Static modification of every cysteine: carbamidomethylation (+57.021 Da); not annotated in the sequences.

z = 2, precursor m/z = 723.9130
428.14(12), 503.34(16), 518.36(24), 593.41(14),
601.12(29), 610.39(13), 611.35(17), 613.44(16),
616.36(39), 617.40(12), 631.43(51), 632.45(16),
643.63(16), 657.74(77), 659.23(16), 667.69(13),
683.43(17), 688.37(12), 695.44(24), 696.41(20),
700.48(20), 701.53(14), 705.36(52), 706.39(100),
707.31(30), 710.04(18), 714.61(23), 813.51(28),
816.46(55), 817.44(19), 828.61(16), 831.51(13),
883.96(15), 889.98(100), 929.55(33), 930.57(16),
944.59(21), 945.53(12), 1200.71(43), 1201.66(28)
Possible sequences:
* TAVFVLSILQQLD, probability 90%
Chemical formula: C67H111N15O20 | Calculated monoisotopic mass: 1445.8130 Da | Explained intensity: 42% | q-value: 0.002 | Source protein: RNA helicase (CHLRE_17g719000v5, A8JIJ1) | Location: 91-103 | Precursor neutral mass: 1445.811 Da | Termini: one end was not made by the enzyme | Stretches of unproven order: T1-V5, S7-I8, L12-D13
Fragment matches:
428.14(12) ?, 503.34(16) y4, 518.36(24) b5, 593.41(14) ?,
601.12(29) ?, 610.39(13) ?, 611.35(17) ?, 613.44(16) b6-H2O,
616.36(39) y5, 617.40(12) y5 isotope, 631.43(51) b6, 632.45(16) b6 isotope,
643.63(16) ?, 657.74(77) ?, 659.23(16) ?, 667.69(13) ?,
683.43(17) ?, 688.37(12) ?, 695.44(24) ?, 696.41(20) ?,
700.48(20) b7-H2O, 701.53(14) ?, 705.36(52) ?, 706.39(100) ?,
707.31(30) ?, 710.04(18) ?, 714.61(23) ?, 813.51(28) b8-H2O,
816.46(55) y7, 817.44(19) y7 isotope, 828.61(16) ?, 831.51(13) b8,
883.96(15) ?, 889.98(100) ?, 929.55(33) y8, 930.57(16) y8 isotope,
944.59(21) b9, 945.53(12) b9 isotope, 1200.71(43) b11, 1201.66(28) b11 isotope

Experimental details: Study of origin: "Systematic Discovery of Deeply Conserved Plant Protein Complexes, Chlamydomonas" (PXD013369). This one is from Chlamydomonas reinhardtii. Experimental condition: run type: fraction series; material: whole cells; fraction: 50. The digesting enzyme was trypsin. The spectra were recorded with CID fragmentation. Fragment m/z values are accurate only to about 0.5.